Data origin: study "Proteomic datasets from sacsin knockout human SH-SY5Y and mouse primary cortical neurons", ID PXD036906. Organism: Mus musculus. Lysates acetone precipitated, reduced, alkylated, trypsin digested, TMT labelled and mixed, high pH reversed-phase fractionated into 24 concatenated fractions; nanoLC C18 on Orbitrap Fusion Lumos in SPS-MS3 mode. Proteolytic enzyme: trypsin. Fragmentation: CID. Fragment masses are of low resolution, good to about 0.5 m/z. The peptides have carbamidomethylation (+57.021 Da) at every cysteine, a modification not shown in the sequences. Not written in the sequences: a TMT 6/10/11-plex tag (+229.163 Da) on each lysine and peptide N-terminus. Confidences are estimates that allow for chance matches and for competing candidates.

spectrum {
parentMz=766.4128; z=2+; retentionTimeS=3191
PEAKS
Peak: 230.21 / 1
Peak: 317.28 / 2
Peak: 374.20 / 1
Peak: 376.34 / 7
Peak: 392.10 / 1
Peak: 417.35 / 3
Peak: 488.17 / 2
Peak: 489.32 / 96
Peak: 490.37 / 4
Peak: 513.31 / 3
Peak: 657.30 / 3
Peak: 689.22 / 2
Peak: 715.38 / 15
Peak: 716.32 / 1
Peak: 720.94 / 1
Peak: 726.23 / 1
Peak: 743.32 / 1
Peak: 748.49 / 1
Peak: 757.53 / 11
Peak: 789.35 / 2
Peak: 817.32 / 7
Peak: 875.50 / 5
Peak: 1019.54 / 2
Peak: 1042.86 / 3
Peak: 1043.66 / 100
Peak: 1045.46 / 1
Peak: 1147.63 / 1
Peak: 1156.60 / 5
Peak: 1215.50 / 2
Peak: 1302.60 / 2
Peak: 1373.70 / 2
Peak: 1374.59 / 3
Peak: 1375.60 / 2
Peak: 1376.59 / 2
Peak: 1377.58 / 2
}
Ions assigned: 317.28 b1; 376.34 y1; 489.32 b3 or y2; 513.31 y7-H2O 2+; 657.30 b5; 715.38 y4; 716.32 y4 isotope; 757.53 prec-H2O 2+; 817.32 b6; 875.50 y5; 1043.66 y7; 1156.60 b9
Interpretation: SGDPACPEIK
Certainty: 99%
Modified residues: only the fixed ones; Chemical formula: C60[13C]8H112N14[15N]2O21S; Monoisotopic mass: 1530.8118 Da; Share of listed intensity explained: 85%; Organism: Mus musculus; Observed mass: 1530.811 Da